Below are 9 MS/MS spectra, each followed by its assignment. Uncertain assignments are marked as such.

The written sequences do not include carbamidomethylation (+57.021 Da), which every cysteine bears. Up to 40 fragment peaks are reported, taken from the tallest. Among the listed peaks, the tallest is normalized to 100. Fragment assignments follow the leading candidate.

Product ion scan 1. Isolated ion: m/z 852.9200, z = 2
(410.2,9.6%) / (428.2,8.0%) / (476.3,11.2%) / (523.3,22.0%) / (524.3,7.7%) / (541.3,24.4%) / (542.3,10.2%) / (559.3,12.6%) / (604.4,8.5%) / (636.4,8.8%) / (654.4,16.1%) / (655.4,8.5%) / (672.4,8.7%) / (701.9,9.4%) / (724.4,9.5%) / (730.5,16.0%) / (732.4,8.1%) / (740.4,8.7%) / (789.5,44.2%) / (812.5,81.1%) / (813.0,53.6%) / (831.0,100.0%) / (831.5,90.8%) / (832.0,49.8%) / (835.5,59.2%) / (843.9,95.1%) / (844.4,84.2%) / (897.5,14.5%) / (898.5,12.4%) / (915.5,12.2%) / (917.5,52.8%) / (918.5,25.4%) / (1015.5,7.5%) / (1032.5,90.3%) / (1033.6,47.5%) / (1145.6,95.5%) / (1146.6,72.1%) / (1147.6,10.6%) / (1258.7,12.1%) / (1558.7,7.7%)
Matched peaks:
b4-H2O 428.2
y4 476.3
b5-H2O 541.3
b5 559.3
y5 604.4
b6-H2O 654.4
b6 672.4
y6 732.4
y7 789.5
b8 844.4
b9-H2O 897.5
b9 915.5
y9 917.5
y9 M+1 918.5
y10-NH3 1015.5
y10 1032.5
y10 M+1 1033.6
y11 1145.6
y11 M+1 1146.6
y12 1258.7
Proposed sequence: ENTTIIDGAGQQSEIK as its M+1 isotope, high, 90%
Bond coverage: 9 of 15 | Organism: Acidithiobacillus caldus

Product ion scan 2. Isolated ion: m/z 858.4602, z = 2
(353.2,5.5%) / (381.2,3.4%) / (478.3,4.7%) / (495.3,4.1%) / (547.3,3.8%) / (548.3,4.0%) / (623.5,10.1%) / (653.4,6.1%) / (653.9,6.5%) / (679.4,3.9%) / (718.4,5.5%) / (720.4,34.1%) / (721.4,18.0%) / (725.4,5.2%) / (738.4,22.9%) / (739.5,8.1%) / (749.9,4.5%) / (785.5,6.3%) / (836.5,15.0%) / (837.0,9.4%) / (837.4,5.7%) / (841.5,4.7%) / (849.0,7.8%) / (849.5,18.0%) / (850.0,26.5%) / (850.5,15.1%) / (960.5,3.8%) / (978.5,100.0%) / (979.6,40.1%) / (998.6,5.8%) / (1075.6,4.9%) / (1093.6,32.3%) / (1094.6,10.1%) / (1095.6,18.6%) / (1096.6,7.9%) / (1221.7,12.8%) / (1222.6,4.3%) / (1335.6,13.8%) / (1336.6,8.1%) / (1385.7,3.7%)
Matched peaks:
a4 353.2
b4 381.2
b5-NH3 478.3
b5 495.3
y10²⁺ 547.3
b6 623.5
y7 718.4
b7-H2O 720.4
b7 738.4
b7 M+1 739.5
b14²⁺ 749.9
b15²⁺ 785.5
precursor-H2O²⁺ 849.5
y9-H2O 960.5
y9 978.5
y9 M+1 979.6
b9 998.6
y10-H2O 1075.6
y10 1093.6
y10 M+1 1094.6
y11 1221.7
y11 M+1 1222.6
y12 1335.6
y12 M+1 1336.6
b13 1385.7
Proposed sequence: PGLINKDPYGSGWIAK, very high, 99%
Mass error: +0.9 ppm | Bond coverage: 8 of 15 | Organism: Acidithiobacillus caldus

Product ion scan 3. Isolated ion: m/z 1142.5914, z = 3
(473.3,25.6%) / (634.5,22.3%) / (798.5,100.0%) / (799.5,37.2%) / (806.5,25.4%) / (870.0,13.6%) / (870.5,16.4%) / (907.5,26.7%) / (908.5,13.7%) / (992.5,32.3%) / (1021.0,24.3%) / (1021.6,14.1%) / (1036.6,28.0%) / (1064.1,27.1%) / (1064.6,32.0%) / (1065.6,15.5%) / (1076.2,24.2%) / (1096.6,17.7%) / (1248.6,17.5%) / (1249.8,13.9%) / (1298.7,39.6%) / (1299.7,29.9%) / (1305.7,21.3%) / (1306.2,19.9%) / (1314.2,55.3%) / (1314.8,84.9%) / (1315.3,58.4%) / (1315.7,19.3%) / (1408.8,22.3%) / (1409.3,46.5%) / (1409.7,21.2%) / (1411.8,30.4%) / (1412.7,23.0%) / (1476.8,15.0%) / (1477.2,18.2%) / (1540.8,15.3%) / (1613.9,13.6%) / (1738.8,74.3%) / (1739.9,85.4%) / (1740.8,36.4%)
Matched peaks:
y5 473.3
y8 798.5
y8 M+1 799.5
b17²⁺ 870.5
y10-H2O 1021.6
y31³⁺ 1076.2
y11 1096.6
b24-H2O²⁺ 1248.6
b25²⁺ 1314.2
y27²⁺ 1408.8
b28²⁺ 1477.2
Proposed sequence: QAPQAIGAYSQAMIHGDLLYLSGQIPLDPATGK as its M+1 isotope, low, 60%

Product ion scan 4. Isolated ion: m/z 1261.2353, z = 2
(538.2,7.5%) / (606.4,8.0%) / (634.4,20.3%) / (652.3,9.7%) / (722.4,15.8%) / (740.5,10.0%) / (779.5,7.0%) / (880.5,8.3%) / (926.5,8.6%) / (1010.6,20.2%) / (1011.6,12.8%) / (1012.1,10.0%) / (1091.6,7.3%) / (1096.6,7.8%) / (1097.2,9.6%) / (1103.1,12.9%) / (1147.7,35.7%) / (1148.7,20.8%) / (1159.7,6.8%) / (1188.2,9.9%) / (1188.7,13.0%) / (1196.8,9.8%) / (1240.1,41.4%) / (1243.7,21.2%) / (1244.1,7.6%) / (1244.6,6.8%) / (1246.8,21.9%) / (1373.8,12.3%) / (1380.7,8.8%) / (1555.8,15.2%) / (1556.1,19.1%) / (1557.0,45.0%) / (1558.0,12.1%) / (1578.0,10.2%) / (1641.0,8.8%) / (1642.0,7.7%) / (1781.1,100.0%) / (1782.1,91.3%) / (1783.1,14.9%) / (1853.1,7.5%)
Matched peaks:
b6-H2O 538.2
b7-NH3 652.3
b8-H2O 722.4
b8 740.5
y6 779.5
y7 880.5
y17²⁺ 926.5
y21²⁺ 1096.6
b21²⁺ 1103.1
y10 1147.7
y10 M+1 1148.7
y11 1246.8
b14 1373.8
y14 1556.1
b17 1641.0
b17 M+1 1642.0
y16 1781.1
y16 M+1 1782.1
Proposed sequence: EAQGLGLAPKPVIVGPITYLWLGK as its M+1 isotope, high, 90%
Bond coverage: 9 of 23 | Organism: Acidithiobacillus caldus

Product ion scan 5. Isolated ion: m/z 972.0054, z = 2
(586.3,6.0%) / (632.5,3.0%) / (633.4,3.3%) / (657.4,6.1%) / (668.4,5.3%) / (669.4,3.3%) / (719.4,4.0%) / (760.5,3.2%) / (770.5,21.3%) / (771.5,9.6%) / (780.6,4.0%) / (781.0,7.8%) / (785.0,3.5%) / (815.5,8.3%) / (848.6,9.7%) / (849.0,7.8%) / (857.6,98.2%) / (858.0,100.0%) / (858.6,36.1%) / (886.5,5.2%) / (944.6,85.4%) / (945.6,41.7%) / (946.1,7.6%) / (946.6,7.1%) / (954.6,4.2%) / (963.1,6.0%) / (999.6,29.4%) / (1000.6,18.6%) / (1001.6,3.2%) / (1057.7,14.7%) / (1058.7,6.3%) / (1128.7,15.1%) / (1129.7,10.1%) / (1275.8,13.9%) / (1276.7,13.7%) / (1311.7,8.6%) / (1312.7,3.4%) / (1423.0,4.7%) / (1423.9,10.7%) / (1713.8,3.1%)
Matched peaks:
y5 632.5
b6 668.4
y6 719.4
y13²⁺ 780.6
b7 815.5
y15-H2O²⁺ 848.6
y15²⁺ 857.6
b8 886.5
y8 944.6
y8 M+1 945.6
precursor-H2O²⁺ 963.1
b9 999.6
b9 M+1 1000.6
y9 1057.7
y9 M+1 1058.7
y10 1128.7
y10 M+1 1129.7
y11 1275.8
y11 M+1 1276.7
b12 1311.7
b12 M+1 1312.7
y12 1423.0
Proposed sequence: TQPGHFFALPQSPQIFK, high, 90%
Mass error: -7.1 ppm | Bond coverage: 9 of 16 | Organism: Acidithiobacillus caldus

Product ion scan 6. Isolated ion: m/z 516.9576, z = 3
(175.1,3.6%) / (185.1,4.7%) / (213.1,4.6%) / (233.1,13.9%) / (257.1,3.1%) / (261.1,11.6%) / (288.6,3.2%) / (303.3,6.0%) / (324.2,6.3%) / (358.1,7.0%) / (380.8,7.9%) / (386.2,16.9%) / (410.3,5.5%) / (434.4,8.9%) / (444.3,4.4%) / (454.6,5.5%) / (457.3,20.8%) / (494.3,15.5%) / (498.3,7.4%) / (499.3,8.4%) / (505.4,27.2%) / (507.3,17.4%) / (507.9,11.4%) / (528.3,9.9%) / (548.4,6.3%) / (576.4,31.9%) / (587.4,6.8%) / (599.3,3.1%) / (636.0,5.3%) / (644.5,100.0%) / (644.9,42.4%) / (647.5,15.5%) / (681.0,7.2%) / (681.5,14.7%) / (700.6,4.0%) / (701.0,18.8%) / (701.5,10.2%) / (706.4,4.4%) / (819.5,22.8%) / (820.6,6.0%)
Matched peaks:
a2 233.1
b2 261.1
b3-NH3 358.1
y4 434.4
b7²⁺ 444.3
y5 548.4
y10²⁺ 587.4
y11²⁺ 644.5
y12²⁺ 701.0
Proposed sequence: FLNQRVEINSSIK as its M+1 isotope, very high, 99%
Bond coverage: 6 of 12

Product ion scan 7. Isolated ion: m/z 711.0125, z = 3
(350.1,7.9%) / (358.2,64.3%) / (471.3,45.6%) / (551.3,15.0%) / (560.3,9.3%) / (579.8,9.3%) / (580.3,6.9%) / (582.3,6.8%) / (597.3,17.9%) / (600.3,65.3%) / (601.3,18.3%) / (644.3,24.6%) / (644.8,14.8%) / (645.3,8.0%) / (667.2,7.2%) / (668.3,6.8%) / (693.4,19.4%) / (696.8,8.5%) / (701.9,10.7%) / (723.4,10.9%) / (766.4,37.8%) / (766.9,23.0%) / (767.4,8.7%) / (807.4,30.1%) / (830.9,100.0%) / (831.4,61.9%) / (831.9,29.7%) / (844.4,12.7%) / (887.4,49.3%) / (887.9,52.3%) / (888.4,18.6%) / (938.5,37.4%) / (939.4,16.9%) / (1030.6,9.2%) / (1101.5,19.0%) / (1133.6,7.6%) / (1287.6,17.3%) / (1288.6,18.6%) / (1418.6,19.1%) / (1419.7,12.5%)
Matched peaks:
y4 358.2
y5 471.3
b9²⁺ 551.3
b10²⁺ 579.8
y6-H2O 582.3
y11²⁺ 597.3
y6 600.3
y6 M+1 601.3
b11²⁺ 644.3
b13²⁺ 766.4
b7 807.4
b14²⁺ 830.9
y8 844.4
b15²⁺ 887.4
b8 938.5
b8 M+1 939.4
y10 1030.6
b9 1101.5
b11 1287.6
b12 1418.6
b12 M+1 1419.7
Proposed sequence: [Carbamyl]-IHGLEDVMYGEMLELPGGK, moderate, 80%

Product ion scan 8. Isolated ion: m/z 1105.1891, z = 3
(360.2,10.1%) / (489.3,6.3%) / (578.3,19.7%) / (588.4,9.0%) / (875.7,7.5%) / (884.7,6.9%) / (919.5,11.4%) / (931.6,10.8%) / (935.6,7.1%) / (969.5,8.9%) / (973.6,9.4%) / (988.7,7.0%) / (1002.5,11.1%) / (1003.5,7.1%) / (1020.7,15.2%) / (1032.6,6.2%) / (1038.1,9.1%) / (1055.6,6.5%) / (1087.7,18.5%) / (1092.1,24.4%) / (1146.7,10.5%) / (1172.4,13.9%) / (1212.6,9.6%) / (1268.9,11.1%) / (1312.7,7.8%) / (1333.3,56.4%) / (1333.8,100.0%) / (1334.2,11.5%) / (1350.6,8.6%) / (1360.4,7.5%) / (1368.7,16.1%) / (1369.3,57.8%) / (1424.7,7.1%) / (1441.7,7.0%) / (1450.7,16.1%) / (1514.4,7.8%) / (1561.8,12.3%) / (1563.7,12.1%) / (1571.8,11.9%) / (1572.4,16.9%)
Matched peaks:
y3 360.2
y4 489.3
b4 578.3
y5 588.4
y8 931.6
y9 1002.5
y9 M+1 1003.5
y11 1146.7
y26²⁺ 1333.3
y27²⁺ 1368.7
y29²⁺ 1514.4
b14 1561.8
y30²⁺ 1571.8
Proposed sequence: [Carbamyl]-QDQYAPMSVAEQAVSLFTASSGALDDVEVNK, low, 40%

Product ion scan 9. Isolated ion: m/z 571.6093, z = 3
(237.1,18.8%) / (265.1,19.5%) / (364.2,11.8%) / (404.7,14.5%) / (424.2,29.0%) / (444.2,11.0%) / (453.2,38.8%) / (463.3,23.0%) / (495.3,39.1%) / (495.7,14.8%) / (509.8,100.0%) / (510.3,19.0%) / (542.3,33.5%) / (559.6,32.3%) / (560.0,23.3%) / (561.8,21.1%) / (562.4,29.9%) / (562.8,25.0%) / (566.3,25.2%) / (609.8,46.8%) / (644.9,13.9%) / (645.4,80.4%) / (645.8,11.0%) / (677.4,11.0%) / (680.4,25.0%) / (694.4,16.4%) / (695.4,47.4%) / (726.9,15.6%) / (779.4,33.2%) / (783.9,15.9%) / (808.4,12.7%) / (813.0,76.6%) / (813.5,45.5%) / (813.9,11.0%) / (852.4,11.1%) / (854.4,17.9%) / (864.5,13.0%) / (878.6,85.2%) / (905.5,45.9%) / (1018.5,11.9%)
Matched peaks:
b3 364.2
y7²⁺ 404.7
y3 424.2
b8-H2O²⁺ 444.2
b8²⁺ 453.2
b4 463.3
y4 495.3
b9²⁺ 509.8
b5-H2O 542.3
y5 566.3
b11²⁺ 609.8
b12²⁺ 645.4
y6-H2O 677.4
y6 695.4
b13²⁺ 726.9
y7 808.4
b8 905.5
b9 1018.5
Proposed sequence: EHPVPESEIQ[Deamidated]AAYNK, very high, 99%
Mass error: +0.4 ppm | Bond coverage: 8 of 14 | Organism: Acidithiobacillus caldus

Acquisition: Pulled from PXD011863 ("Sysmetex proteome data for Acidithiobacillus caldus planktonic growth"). Species sampled: Acidithiobacillus caldus. Part of a biomining project studying planktonic and mineral-attached (biofilm) cells of acidophilic bacteria during chalcopyrite bioleaching, alone or in combinations and inoculation orders. This dataset holds proteomes of planktonic Acidithiobacillus caldus cells. Enzymatic digestion was performed using trypsin. Note that the instrument was LTQ Orbitrap Elite. Fragment m/z values are accurate only to about 0.5.